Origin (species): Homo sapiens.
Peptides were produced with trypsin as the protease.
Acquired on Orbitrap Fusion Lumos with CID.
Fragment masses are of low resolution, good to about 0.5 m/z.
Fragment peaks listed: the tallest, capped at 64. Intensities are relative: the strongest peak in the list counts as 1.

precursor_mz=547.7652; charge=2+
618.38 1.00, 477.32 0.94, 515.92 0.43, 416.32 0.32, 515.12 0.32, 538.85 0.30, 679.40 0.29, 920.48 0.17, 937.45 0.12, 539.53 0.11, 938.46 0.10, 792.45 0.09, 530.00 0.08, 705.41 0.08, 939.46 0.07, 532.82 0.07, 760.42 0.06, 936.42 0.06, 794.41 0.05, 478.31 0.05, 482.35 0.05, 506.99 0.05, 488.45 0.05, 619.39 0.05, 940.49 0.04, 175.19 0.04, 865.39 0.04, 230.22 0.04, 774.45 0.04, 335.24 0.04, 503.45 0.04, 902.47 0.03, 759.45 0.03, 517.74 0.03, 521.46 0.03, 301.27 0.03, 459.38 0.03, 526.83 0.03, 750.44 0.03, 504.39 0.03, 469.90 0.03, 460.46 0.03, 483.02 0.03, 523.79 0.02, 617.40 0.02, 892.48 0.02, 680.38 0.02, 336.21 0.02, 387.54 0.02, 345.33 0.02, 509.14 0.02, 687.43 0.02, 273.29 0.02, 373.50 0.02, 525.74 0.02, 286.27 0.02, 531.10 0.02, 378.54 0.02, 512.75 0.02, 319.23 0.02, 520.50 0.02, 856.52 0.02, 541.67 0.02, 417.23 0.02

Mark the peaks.
618.38 -> b4, 477.32 -> y4, 416.32 -> b2, 538.85 -> parent-18^2, 679.40 -> y6, 920.48 -> b7, 792.45 -> b6, 705.41 -> b5, 794.41 -> y7, 478.31 -> y4 iso1, 619.39 -> b4 iso1, 175.19 -> y1, 774.45 -> b6-18, 503.45 -> b3, 902.47 -> b7-18, 301.27 -> b1, 459.38 -> y4-18, 892.48 -> a7, 680.38 -> y6 iso1, 687.43 -> b5-18, 273.29 -> a1, 417.23 -> b2 iso1

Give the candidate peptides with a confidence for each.
[+229.1629]-ADSDSSQR (99%)

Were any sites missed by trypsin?
Missed sites: 0.

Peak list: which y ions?
y1, y4, y6 and y7.